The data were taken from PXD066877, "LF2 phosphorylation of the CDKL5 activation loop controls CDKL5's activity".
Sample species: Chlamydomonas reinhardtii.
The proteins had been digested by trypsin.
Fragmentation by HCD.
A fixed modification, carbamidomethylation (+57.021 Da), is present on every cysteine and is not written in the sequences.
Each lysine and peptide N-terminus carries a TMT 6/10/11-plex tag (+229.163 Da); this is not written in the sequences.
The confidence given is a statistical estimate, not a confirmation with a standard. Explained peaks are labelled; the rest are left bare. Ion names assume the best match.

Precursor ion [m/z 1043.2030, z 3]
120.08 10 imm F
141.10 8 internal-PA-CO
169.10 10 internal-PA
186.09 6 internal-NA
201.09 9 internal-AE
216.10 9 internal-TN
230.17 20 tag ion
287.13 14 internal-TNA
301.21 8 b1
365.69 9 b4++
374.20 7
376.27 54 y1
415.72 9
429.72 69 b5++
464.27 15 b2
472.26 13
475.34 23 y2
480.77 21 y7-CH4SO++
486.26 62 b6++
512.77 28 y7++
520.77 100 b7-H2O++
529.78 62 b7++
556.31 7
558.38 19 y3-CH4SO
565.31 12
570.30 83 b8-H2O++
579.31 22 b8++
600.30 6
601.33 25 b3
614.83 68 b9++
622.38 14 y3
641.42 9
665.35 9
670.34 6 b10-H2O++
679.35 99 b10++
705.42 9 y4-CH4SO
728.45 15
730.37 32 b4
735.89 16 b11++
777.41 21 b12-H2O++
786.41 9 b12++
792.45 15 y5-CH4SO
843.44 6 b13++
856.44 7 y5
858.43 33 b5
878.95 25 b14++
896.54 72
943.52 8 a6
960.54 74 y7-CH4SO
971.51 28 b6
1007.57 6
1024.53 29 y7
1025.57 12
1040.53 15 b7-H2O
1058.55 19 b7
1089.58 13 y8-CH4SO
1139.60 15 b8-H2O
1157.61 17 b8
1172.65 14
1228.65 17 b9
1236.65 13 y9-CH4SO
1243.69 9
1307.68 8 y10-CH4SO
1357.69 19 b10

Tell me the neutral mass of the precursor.
Multiplying (m/z − 1.00728) by 3 gives a neutral mass of 3126.587 Da.

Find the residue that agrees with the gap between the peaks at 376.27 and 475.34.
Between the peaks lies a gap of 99.07, matching valine (V), for which the residue mass is 99.07.

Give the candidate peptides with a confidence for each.
- AYHEQLSVAEITNAAFEPASM[Oxidation]M[Oxidation]VK (confident)